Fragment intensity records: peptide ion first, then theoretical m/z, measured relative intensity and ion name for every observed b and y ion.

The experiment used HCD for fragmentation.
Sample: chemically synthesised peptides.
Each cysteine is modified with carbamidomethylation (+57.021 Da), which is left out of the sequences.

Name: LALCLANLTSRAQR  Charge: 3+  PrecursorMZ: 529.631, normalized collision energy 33
(175.12 50) = y1
(185.13 260) = b2
(298.21 30) = b3
(359.70 10) = y6++
(374.21 10) = y3
(416.24 20) = y7++
(458.24 20) = b4
(473.26 70) = y8++
(508.78 350) = y9++
(530.32 20) = y4
(565.33 619) = y10++
(645.34 999) = y11++
(701.88 729) = y12++
(737.40 360) = y13++

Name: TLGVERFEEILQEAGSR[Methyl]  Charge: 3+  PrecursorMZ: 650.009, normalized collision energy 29
(189.13 30) = y1
(215.14 210) = b2
(272.16 50) = b3
(331.17 40) = y6++
(333.19 150) = y3
(371.23 10) = b4
(387.71 40) = y7++
(404.23 240) = y4
(466.75 10) = b8++
(531.27 130) = b9++
(533.27 360) = y5
(587.81 70) = b10++
(661.33 490) = y6
(724.88 10) = y12++
(774.41 210) = y7
(789.40 70) = y13++
(838.93 60) = y14++
(867.44 999) = y15++
(923.99 20) = y16++
(932.48 40) = b8
(1016.54 10) = y9
(1061.53 310) = b9
(1174.61 340) = b10
(1287.69 140) = b11

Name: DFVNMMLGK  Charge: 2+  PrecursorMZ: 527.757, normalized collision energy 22
(147.11 20) = y1
(204.13 180) = y2
(263.10 799) = b2
(317.22 90) = y3
(362.17 200) = b3
(396.71 120) = y7++
(448.26 100) = y4
(470.24 50) = y8++
(476.21 40) = b4
(579.30 140) = y5
(607.25 40) = b5
(693.34 869) = y6
(738.29 40) = b6
(792.41 999) = y7
(851.38 40) = b7

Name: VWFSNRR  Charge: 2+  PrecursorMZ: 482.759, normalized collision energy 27
(175.12 571) = y1
(266.65 32) = y4++
(286.15 999) = b2
(331.22 63) = y2
(340.19 285) = y5++
(433.22 936) = b3
(445.26 48) = y3
(532.30 270) = y4
(679.36 698) = y5
(790.40 270) = b6
(865.44 79) = y6

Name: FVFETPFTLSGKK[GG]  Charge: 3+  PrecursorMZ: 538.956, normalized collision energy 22
(247.14 370) = b2
(261.16 30) = y1
(267.16 20) = y4++
(323.70 60) = y5++
(374.22 50) = y6++
(389.25 20) = y2
(394.21 30) = b3
(446.27 150) = y3
(496.28 170) = y8++
(523.26 50) = b4
(533.30 420) = y4
(546.81 190) = y9++
(611.33 60) = y10++
(624.30 50) = b5
(646.39 150) = y5
(684.86 999) = y11++
(721.36 30) = b6
(734.40 40) = y12++
(747.44 130) = y6
(868.42 70) = b7
(894.50 20) = y7
(969.47 80) = b8
(991.56 120) = y8
(1082.56 10) = b9
(1092.60 20) = y9

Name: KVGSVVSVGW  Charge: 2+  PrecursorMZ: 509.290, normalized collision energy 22
(205.10 440) = y1
(228.17 20) = b2
(262.12 999) = y2
(361.19 100) = y3
(372.22 20) = b4
(407.25 40) = b9++
(448.22 140) = y4
(471.29 100) = b5
(547.29 70) = y5
(570.36 250) = b6
(646.36 10) = y6
(657.39 150) = b7
(756.46 629) = b8
(790.41 10) = y8
(813.48 440) = b9

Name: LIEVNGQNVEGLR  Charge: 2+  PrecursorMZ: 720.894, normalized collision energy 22
(175.12 220) = y1
(227.18 639) = b2
(288.20 30) = y2
(345.22 280) = y3
(356.22 719) = b3
(455.29 320) = b4
(474.27 320) = y4
(493.75 90) = y9++
(543.29 110) = y10++
(569.33 170) = b5
(573.34 110) = y5
(607.81 669) = y11++
(626.35 50) = b6
(664.35 110) = y12++
(687.38 270) = y6
(754.41 60) = b7
(815.44 130) = y7
(868.45 40) = b8
(872.46 569) = y8
(967.52 110) = b9
(986.50 999) = y9
(1085.57 539) = y10
(1096.56 70) = b10
(1153.58 20) = b11
(1214.61 599) = y11
(1266.67 80) = b12

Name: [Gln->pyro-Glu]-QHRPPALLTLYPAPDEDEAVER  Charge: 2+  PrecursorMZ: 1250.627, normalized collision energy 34
(175.12 579) = y1
(249.10 80) = b2
(304.16 80) = y2
(403.23 40) = y3
(405.20 619) = b3
(474.27 340) = y4
(502.25 10) = b4
(603.31 999) = y5
(670.34 40) = b6
(718.34 180) = y6
(783.43 50) = b7
(847.38 649) = y7
(896.51 60) = b8
(949.48 10) = b17++
(997.56 60) = b9
(1014.00 30) = b18++
(1048.53 120) = y19++
(1049.52 30) = b19++
(1059.46 140) = y9
(1110.64 130) = b10
(1130.50 40) = y10
(1227.55 460) = y11
(1273.71 360) = b11
(1370.76 20) = b12
(1390.61 140) = y12
(1441.80 170) = b13
(1503.70 60) = y13
(1538.85 20) = b14
(1604.74 90) = y14
(1653.87 330) = b15
(1717.83 60) = y15
(1782.92 30) = b16
(1830.91 30) = y16
(1897.94 210) = b17
(1901.95 20) = y17
(1999.00 40) = y18